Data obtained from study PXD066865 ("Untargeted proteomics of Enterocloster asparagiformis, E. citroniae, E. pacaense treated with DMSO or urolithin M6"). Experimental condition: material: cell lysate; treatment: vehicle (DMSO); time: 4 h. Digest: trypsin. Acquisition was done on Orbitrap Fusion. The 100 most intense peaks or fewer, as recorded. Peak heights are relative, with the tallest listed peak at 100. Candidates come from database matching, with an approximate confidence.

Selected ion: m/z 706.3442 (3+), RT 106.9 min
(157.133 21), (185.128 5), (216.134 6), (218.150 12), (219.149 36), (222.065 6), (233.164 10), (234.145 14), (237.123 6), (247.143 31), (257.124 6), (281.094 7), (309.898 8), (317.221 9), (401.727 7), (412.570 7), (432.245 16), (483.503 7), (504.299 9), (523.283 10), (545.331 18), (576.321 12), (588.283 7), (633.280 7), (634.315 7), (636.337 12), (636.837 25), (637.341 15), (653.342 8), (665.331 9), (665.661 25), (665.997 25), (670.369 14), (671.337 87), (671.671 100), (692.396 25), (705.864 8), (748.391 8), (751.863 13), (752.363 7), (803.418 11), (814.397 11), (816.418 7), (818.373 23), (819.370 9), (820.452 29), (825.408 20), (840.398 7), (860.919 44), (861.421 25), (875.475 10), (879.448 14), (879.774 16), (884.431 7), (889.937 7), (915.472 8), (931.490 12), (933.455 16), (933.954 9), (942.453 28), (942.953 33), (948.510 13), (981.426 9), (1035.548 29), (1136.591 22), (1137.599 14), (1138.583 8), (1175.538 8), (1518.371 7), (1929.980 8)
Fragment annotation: 218.150 y2, 219.149 a2, 247.143 b2, 257.124 int. AGQ, 317.221 y3, 401.727 y7-H2O^2+, 432.245 y4, 545.331 y5, 633.280 b6, 692.396 y6, 803.418 y7-NH3, 818.373 b8, 819.370 b8 isotope, 820.452 y7, 931.490 y8-NH3, 948.510 y8, 981.426 b9, 1035.548 y9, 1136.591 y10, 1137.599 y10 isotope
Interpretation: VFEGEAGQYTSQQFLDVAK
Estimated probability: 99%
PTMs: none | Molecular formula: C95H141N23O32 | Error: -0.2 ppm | Bonds covered: 12 of 18 | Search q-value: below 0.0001 | Taxon: [Clostridium] asparagiforme | Residues whose order the peaks leave open: V1-F2, E3-A6, G7-Q8, A18-K19